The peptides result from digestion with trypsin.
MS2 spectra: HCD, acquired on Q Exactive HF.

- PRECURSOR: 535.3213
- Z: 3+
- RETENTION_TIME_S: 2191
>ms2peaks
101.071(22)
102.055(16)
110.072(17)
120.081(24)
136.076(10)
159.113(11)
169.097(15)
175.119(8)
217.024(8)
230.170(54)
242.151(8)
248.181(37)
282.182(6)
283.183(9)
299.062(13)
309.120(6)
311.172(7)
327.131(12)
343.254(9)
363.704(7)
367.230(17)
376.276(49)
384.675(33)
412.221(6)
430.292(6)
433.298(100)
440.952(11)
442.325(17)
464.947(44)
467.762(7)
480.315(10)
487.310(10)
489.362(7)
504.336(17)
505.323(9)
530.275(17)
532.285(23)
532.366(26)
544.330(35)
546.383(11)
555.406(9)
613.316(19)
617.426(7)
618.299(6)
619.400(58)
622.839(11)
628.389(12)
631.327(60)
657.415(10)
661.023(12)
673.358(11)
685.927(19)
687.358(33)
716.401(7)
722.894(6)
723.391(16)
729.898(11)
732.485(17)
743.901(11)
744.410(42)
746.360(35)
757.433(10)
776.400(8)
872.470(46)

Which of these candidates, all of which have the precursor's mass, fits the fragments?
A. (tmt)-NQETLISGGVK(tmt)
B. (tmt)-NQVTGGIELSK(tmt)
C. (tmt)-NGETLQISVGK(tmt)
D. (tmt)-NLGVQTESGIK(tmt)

Select C ((tmt)-NGETLQISVGK(tmt)).

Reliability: 99%
Fragment matches:
- 101.071: Q immonium
- 102.055: E immonium
- 230.170: intact tag
- 376.276: y_1
- 433.298: y_2
- 530.275: b_3
- 532.366: y_3
- 613.316: b_4-18
- 619.400: y_4
- 631.327: b_4
- 732.485: y_5
- 744.410: b_5
- 872.470: b_6